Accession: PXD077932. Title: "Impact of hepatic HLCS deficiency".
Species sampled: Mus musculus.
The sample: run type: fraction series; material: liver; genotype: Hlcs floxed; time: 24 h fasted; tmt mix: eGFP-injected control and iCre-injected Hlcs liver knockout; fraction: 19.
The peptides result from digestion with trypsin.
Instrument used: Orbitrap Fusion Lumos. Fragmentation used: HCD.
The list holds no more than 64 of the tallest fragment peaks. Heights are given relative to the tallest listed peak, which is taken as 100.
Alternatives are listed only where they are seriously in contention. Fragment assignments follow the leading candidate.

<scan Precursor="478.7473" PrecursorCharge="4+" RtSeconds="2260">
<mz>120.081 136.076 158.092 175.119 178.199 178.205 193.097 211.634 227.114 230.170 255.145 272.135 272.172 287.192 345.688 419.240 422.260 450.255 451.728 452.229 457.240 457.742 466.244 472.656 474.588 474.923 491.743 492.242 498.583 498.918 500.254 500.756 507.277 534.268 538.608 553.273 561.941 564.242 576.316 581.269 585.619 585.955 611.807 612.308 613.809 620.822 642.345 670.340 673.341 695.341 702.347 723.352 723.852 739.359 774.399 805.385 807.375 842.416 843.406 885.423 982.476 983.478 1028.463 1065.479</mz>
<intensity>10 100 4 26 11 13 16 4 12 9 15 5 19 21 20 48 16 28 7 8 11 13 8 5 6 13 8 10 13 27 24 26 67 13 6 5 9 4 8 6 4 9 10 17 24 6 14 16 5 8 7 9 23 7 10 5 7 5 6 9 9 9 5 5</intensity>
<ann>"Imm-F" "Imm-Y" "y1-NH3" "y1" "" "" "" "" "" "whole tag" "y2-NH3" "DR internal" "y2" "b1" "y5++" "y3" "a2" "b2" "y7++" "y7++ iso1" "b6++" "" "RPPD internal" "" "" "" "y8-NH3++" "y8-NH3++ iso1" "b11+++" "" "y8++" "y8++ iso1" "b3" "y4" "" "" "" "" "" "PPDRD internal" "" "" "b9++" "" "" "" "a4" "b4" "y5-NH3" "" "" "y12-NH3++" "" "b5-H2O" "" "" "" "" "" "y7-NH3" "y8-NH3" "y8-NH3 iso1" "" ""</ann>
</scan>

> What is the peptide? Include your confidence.
(tmt)-GYGYSRPPDRDFPR
P(correct): 99%

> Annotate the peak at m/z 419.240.
m/z 419.240 corresponds to y3, i.e. the last 3 residues (FPR), charge 1+.

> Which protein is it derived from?
Serine hydrolase BPHL (Bphl, Q8R164), residues 98 to 111.

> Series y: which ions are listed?
y1, y2, y3, y4, y5, y7 and y8.